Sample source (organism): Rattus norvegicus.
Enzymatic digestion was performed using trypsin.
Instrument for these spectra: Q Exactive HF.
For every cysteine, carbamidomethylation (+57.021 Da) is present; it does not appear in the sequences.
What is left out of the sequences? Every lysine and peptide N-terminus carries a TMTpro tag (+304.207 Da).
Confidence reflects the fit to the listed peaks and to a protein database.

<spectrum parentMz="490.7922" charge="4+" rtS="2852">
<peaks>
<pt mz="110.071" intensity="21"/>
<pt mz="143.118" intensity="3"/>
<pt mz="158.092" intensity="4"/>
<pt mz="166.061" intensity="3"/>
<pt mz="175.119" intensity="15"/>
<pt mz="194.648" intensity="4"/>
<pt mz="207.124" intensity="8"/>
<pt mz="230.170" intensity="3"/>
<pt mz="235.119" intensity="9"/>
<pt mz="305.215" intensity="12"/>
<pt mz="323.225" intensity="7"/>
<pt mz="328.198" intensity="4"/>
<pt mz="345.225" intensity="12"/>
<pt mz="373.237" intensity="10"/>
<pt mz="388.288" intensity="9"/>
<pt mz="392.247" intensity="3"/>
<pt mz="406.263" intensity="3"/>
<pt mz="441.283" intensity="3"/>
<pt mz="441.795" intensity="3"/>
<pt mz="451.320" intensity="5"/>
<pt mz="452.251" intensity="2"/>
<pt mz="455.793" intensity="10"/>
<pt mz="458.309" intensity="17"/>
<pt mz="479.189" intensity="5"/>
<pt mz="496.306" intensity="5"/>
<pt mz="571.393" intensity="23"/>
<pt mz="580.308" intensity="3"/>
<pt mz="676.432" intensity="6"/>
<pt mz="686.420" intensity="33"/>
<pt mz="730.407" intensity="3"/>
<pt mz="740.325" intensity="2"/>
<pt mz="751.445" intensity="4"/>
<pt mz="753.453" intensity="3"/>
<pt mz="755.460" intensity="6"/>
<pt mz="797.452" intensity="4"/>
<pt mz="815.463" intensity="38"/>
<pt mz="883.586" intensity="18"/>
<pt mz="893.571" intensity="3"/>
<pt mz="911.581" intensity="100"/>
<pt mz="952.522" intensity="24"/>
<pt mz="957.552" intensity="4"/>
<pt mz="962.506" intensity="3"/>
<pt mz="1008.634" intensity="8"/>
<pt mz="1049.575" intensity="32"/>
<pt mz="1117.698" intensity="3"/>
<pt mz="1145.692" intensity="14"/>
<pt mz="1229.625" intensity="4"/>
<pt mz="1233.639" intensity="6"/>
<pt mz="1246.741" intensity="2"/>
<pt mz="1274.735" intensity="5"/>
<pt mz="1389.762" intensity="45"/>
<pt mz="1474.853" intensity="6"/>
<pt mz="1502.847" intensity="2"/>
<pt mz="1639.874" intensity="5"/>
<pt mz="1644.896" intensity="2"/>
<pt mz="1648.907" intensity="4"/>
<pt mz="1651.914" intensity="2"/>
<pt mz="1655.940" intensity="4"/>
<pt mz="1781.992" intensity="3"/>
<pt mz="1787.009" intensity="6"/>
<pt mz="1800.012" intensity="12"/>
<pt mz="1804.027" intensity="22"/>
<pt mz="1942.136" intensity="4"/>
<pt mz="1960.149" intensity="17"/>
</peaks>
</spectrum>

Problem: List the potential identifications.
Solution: SSKPHEDIIGIR - 99%

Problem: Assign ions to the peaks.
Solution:
911.581  b3
1389.762  b7
815.463  y7
686.420  y6
1049.575  y9
952.522  y8
571.393  y5
110.071  imm(H)
883.586  a3
1960.149  precursor
458.309  y4
175.119  y1
1145.692  b5
345.225  y3
305.215  intact tag
235.119  int. PH
207.124  int. PH-28
1008.634  b4
1474.853  a8
496.306  b4-17(2+)
1274.735  b6
479.189  int. PHED
797.452  y7-18
328.198  y3-17
158.092  y1-17
1655.940  b10-17
392.247  b1
441.283  y4-17
893.571  b3-18
1117.698  a5
1502.847  b8
1246.741  a6

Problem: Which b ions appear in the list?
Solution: b1, b3, b4, b5, b6, b7 and b8.

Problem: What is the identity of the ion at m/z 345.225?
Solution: Identity of m/z 345.225: y3 - the last 3 residues (GIR), charge 1+.

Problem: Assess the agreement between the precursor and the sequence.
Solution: The error is -0.1 ppm relative to the theoretical m/z of 490.7922.